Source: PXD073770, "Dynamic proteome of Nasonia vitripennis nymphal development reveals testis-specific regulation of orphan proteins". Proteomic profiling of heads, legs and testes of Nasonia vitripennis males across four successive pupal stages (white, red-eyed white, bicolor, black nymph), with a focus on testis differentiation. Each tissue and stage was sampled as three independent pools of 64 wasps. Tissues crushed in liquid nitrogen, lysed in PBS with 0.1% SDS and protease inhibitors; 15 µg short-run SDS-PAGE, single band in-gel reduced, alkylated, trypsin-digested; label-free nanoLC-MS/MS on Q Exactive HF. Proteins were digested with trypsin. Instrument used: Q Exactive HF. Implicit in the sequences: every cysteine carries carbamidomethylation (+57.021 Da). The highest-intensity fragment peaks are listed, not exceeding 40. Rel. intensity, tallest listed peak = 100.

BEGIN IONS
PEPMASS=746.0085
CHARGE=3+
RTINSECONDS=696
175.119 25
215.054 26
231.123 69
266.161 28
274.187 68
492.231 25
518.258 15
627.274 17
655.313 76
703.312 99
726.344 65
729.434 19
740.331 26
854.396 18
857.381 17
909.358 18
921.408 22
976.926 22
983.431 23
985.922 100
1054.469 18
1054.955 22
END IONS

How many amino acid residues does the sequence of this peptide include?
Peptide length = 18 residues.

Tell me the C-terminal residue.
Residue: arginine (R).

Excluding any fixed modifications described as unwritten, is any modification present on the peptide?
No reportable modification.

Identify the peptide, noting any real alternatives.
- KHEEVEKEEDEQAHDEVR	very high, 99%

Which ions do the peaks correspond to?
175.119 y1; 266.161 b2; 274.187 y2; 492.231 y8 2+; 518.258 y4; 627.274 b10 2+; 655.313 y5; 703.312 y17 3+; 726.344 y6; 740.331 precursor-NH3 3+; 854.396 y7; 921.408 y15 2+; 976.926 y16-H2O 2+; 985.922 y16 2+; 1054.469 y17 2+